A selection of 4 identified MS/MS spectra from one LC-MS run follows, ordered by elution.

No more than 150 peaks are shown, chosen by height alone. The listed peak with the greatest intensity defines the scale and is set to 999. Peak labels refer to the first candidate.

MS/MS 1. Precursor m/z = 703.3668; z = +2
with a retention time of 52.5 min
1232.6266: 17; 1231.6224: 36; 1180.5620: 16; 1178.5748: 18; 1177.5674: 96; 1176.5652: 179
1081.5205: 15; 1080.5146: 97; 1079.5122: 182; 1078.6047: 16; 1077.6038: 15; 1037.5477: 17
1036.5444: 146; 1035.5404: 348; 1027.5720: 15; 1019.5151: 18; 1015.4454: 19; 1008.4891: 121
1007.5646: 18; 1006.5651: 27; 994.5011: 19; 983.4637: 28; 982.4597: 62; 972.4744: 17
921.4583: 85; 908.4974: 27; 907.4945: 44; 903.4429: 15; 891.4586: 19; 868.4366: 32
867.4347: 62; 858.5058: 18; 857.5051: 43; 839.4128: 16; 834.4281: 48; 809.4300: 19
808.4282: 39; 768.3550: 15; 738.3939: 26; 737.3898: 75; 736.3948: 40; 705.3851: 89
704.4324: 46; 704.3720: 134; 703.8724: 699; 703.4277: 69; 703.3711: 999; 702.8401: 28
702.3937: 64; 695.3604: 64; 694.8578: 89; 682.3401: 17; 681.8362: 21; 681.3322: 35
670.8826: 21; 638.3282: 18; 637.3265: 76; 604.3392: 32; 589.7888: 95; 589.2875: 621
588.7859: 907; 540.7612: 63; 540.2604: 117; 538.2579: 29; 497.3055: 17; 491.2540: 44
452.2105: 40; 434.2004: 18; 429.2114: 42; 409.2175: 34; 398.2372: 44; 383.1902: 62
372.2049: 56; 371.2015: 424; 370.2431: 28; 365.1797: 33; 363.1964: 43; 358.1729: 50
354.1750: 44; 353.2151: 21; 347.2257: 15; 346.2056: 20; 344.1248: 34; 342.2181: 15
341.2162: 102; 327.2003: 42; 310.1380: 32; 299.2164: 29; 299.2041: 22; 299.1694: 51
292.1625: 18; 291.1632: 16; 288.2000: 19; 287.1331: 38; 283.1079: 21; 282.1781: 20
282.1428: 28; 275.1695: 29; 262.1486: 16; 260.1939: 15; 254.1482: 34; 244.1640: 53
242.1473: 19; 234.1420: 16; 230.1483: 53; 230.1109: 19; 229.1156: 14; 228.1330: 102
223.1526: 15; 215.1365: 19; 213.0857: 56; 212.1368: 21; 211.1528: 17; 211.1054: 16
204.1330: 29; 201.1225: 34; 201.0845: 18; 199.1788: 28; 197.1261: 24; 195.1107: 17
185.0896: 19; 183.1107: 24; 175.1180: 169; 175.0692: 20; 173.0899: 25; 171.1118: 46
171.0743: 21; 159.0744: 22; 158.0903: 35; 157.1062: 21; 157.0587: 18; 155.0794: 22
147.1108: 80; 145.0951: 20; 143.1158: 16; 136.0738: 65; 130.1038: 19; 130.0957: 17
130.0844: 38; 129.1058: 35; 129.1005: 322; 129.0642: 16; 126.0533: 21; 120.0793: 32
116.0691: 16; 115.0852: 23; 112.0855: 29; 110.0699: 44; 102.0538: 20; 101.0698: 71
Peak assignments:
| m/z | ion |
|---|---|
| 102.0538 | E immonium |
| 112.0855 | R-17 immonium |
| 136.0738 | Y immonium |
| 157.1062 | y1-18 |
| 158.0903 | y1-17 |
| 175.1180 | y1 |
| 212.1368 | b2-18 |
| 230.1483 | b2 |
| 299.2041 | a3 |
| 310.1380 | int. PPD |
| 327.2003 | b3 |
| 344.1248 | int. PDM |
| 409.2175 | y3 |
| 538.2579 | y4 |
| 540.2604 | y9^2 |
| 540.7612 | y9^2 M+1 |
| 588.7859 | y10^2 |
| 589.2875 | y10^2 M+1 |
| 589.7888 | y10^2 M+2 |
| 637.3265 | y5 |
| 638.3282 | y5 M+1 |
| 736.3948 | y6 |
| 867.4347 | y7 |
| 868.4366 | y7 M+1 |
| 982.4597 | y8 |
| 983.4637 | y8 M+1 |
| 1079.5122 | y9 |
| 1080.5146 | y9 M+1 |
| 1081.5205 | y9 M+2 |
| 1176.5652 | y10 |
| 1177.5674 | y10 M+1 |
| 1178.5748 | y10 M+2 |
Call: TKPPDMVVEAYR 90%
Modified residues: none
Monoisotopic mass: 1404.7071 Da
Measured neutral mass: 1404.719 Da
Order taken from the database: T1-K2, A10-Y11
Another precursor seems to contribute: VAGVAVVAPNANPPK/2 at m/z 702.40, with y1 147.1108, b2 171.1118, b3 228.1330, y2 244.1640, y3 341.2162, b5 398.2372, b6 497.3055, y7 737.3898, y8 808.4282, y9 907.4945, y10 1006.5651, y11 1077.6038

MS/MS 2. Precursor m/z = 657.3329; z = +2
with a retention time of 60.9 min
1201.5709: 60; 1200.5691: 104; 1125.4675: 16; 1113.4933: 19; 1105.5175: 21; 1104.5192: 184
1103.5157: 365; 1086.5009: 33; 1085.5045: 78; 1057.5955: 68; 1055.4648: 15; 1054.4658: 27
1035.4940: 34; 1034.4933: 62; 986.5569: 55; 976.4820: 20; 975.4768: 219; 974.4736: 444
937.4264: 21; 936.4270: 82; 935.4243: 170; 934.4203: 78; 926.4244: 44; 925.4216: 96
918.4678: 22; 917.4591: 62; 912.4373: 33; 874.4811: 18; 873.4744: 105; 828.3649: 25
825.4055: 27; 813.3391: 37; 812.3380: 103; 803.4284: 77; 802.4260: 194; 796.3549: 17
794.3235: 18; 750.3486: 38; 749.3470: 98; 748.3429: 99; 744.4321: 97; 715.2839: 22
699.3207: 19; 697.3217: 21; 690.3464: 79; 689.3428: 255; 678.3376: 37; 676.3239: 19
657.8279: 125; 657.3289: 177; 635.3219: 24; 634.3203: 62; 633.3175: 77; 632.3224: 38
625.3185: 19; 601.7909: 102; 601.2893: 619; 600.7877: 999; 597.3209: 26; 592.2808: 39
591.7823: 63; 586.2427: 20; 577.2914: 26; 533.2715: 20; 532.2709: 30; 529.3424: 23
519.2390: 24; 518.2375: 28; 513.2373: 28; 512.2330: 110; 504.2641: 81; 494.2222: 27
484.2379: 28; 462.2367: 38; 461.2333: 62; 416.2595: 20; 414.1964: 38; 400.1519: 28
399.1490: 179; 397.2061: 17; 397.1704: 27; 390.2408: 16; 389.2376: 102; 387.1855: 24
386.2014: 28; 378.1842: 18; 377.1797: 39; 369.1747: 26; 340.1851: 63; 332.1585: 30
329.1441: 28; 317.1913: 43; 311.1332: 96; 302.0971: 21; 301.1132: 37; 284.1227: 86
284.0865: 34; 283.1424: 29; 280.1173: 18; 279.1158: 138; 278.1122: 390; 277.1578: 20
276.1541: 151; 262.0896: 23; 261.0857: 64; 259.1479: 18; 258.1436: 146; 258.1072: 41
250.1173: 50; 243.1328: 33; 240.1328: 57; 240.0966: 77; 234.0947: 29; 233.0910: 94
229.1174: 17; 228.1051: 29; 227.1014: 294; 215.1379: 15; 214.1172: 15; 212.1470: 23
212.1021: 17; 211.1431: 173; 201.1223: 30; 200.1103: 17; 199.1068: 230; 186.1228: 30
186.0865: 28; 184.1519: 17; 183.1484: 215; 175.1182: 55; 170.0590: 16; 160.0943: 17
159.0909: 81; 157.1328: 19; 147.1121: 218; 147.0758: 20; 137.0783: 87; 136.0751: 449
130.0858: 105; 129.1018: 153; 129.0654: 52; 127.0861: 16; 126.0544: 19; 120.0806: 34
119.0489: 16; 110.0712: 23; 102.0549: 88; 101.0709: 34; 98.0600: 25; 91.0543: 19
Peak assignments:
| m/z | ion |
|---|---|
| 101.0709 | Q immonium |
| 102.0549 | E immonium |
| 129.1018 | y1-18 |
| 130.0858 | y1-17 |
| 147.1121 | y1 |
| 183.1484 | a2 |
| 184.1519 | a2 M+1 |
| 186.0865 | int. GQ |
| 199.1068 | int. PE-28 |
| 200.1103 | int. PE-28 M+1 |
| 201.1223 | int. DL-28 |
| 211.1431 | b2 |
| 212.1470 | b2 M+1 |
| 215.1379 | int. IE-28 |
| 227.1014 | int. PE |
| 228.1051 | int. PE M+1 |
| 229.1174 | int. DL |
| 243.1328 | int. IE |
| 258.1436 | y2-18 |
| 259.1479 | y2-18 M+1 |
| 276.1541 | y2 |
| 277.1578 | y2 M+1 |
| 284.0865 | int. EGD-18 |
| 284.1227 | int. PEG |
| 301.1132 | int. GQD |
| 302.0971 | int. EGD |
| 340.1851 | b3 |
| 389.2376 | y3 |
| 390.2408 | y3 M+1 |
| 397.2061 | b4 |
| 399.1490 | int. PEGD |
| 400.1519 | int. PEGD M+1 |
| 414.1964 | int. DLGQ |
| 484.2379 | a5 |
| 494.2222 | b5-18 |
| 504.2641 | y4 |
| 512.2330 | b5 |
| 513.2373 | b5 M+1 |
| 591.7823 | y11-18^2 |
| 592.2808 | y11-18^2 M+1 |
| 597.3209 | a6 |
| 600.7877 | y11^2 |
| 601.2893 | y11^2 M+1 |
| 601.7909 | y11^2 M+2 |
| 625.3185 | b6 |
| 632.3224 | y5 |
| 657.3289 | precursor^2 |
| 657.8279 | precursor^2 M+1 |
| 689.3428 | y6 |
| 690.3464 | y6 M+1 |
| 802.4260 | y7 |
| 803.4284 | y7 M+1 |
| 917.4591 | y8 |
| 918.4678 | y8 M+1 |
| 925.4216 | b9 |
| 926.4244 | b9 M+1 |
| 974.4736 | y9 |
| 975.4768 | y9 M+1 |
| 976.4820 | y9 M+2 |
| 1085.5045 | y10-18 |
| 1086.5009 | y10-18 M+1 |
| 1103.5157 | y10 |
| 1104.5192 | y10 M+1 |
| 1105.5175 | y10 M+2 |
| 1200.5691 | y11 |
| 1201.5709 | y11 M+1 |
Call: LPEGDLGQDIEK 99%
Modified residues: none
Monoisotopic mass: 1312.6511 Da
Measured neutral mass: 1312.651 Da
Order taken from the database: none
Another precursor seems to contribute: YNVWDTAGQEK/2 at m/z 655.80, with b2 278.1122, b3 377.1797, y4 461.2333, y5 532.2709, y6 633.3175, y7 748.3429, y8 934.4203

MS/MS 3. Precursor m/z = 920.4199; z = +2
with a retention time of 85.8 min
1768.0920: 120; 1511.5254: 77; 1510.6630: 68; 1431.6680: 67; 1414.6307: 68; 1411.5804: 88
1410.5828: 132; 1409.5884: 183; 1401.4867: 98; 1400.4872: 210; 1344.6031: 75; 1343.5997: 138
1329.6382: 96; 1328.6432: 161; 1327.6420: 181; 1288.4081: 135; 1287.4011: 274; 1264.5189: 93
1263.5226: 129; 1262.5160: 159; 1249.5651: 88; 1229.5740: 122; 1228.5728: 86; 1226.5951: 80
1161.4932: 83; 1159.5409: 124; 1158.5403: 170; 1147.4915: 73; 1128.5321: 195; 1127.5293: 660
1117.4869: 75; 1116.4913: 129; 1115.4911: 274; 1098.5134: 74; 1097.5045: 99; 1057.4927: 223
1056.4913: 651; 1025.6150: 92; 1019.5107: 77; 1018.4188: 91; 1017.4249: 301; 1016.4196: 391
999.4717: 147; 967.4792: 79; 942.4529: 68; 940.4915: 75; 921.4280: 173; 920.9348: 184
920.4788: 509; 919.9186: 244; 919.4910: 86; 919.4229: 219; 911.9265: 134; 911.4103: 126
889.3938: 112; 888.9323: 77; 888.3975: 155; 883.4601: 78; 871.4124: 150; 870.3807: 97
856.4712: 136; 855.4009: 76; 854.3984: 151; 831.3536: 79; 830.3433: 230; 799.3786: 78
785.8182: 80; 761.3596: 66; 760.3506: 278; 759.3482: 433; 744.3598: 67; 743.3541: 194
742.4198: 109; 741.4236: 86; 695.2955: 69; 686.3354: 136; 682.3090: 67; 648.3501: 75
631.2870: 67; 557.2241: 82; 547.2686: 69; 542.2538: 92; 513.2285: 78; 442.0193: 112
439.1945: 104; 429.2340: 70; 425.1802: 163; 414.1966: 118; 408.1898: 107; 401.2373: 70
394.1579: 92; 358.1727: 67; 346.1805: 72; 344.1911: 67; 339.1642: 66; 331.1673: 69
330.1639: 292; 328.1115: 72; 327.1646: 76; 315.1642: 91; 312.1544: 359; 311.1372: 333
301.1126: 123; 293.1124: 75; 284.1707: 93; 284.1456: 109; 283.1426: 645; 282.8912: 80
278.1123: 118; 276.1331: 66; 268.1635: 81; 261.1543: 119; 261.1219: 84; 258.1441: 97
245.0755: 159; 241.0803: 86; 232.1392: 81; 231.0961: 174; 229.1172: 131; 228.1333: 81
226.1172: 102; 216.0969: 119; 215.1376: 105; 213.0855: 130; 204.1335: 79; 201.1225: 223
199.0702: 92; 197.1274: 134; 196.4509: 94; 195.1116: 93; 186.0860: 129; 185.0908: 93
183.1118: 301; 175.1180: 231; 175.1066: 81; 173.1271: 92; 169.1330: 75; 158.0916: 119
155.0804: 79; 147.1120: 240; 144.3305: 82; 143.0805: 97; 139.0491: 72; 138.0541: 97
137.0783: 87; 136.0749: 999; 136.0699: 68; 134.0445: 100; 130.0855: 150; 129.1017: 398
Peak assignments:
| m/z | ion |
|---|---|
| 136.0749 | Y immonium |
| 137.0783 | Y immonium M+1 |
| 158.0916 | y1-17 |
| 175.1180 | y1 |
| 186.0860 | int. AGG |
| 226.1172 | int. AGP |
| 228.1333 | int. VAG |
| 232.1392 | y2 |
| 312.1544 | int. ETV-18 |
| 330.1639 | int. ETV |
| 331.1673 | int. ETV M+1 |
| 346.1805 | y3 |
| 394.1579 | int. YET |
| 557.2241 | int. YYET |
| 686.3354 | y6 |
| 695.2955 | b6-18 |
| 743.3541 | y7 |
| 744.3598 | y7 M+1 |
| 871.4124 | y9 |
| 911.4103 | precursor-18^2 |
| 942.4529 | y10 |
| 999.4717 | y11 |
| 1056.4913 | y12 |
| 1057.4927 | y12 M+1 |
| 1127.5293 | y13 |
| 1128.5321 | y13 M+1 |
| 1226.5951 | y14 |
| 1327.6420 | y15 |
| 1328.6432 | y15 M+1 |
| 1329.6382 | y15 M+2 |
Call: GYYETVAGGAGAGPGWNGR 99%
Modified residues: none
Monoisotopic mass: 1838.8336 Da
Measured neutral mass: 1838.825 Da
Order taken from the database: G1-E4, G11-A12, P14-W16

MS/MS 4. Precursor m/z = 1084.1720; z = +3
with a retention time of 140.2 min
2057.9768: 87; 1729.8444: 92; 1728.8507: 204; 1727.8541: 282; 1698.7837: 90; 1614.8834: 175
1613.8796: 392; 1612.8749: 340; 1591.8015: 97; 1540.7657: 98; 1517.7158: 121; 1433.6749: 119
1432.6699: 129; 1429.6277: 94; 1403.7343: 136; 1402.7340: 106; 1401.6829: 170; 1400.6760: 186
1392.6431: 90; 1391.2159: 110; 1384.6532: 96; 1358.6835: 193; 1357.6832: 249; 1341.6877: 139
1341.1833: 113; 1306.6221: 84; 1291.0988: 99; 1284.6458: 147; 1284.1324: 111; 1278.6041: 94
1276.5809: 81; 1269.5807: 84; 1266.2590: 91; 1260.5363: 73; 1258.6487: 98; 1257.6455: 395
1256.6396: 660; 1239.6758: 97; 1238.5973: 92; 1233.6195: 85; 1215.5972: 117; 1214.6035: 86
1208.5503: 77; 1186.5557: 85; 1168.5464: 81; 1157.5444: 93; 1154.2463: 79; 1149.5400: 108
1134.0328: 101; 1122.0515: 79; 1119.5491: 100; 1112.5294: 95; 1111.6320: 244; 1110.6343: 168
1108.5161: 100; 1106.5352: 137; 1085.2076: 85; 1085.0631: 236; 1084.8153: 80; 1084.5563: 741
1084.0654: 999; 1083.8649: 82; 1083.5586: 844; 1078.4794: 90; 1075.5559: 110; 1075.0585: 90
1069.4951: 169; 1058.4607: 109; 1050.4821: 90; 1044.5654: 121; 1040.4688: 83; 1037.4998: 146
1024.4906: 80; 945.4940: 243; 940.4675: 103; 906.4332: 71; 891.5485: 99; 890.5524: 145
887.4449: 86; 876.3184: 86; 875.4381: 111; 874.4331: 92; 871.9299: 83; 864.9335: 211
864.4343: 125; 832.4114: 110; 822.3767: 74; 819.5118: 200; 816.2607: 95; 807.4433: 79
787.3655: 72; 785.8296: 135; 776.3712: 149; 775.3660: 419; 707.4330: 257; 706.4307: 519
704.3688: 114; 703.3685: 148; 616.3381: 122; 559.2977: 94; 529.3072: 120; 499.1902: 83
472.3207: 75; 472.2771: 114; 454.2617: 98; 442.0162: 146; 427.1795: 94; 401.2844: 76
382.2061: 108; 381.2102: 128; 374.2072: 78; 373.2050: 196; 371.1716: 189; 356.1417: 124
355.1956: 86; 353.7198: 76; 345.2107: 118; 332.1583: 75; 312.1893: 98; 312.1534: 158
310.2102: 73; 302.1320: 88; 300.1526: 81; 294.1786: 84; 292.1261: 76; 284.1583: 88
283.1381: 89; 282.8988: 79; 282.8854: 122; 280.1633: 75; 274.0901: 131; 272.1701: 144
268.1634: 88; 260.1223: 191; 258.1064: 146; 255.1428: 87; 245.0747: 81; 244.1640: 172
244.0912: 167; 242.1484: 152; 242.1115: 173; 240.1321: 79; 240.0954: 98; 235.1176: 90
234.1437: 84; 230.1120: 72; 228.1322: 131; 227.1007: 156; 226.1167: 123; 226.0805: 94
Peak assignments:
| m/z | ion |
|---|---|
| 226.0805 | b2-18 |
| 228.1322 | y4-17^2 |
| 244.0912 | b2 |
| 499.1902 | b4-18 |
| 529.3072 | y5 |
| 616.3381 | y6 |
| 703.3685 | y7 |
| 704.3688 | y7 M+1 |
| 832.4114 | y8 |
| 864.4343 | y16^2 |
| 864.9335 | y16^2 M+1 |
| 906.4332 | y17-17^2 |
| 945.4940 | y9 |
| 1044.5654 | y10 |
| 1078.4794 | precursor-17^3 |
| 1256.6396 | y12 |
| 1257.6455 | y12 M+1 |
| 1258.6487 | y12 M+2 |
| 1357.6832 | y13 |
| 1358.6835 | y13 M+1 |
| 1517.7158 | y14 |
| 1727.8541 | y16 |
| 1728.8507 | y16 M+1 |
| 1729.8444 | y16 M+2 |
Call: ENSWLQGGAC(cam)MSTTPLC(cam)TPDVLESSGPTVR 90%
Modified residues: carbamidomethylation on C10 and carbamidomethylation on C17
Monoisotopic mass: 3249.4740 Da
Measured neutral mass: 3249.494 Da
Order taken from the database: E1-N2, S3-T14, P15-L16, P19-D20, G26-R30

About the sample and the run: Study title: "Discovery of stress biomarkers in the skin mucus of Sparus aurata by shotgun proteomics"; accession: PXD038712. This sample is of Sparus aurata origin. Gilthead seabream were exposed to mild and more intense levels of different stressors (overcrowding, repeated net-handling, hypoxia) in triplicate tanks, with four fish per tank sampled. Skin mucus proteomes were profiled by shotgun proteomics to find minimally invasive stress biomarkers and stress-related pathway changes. Experimental condition: material: skin mucus; treatment: hypoxia. Proteins were subjected to digestion with trypsin. For these measurements the instrument was Q Exactive.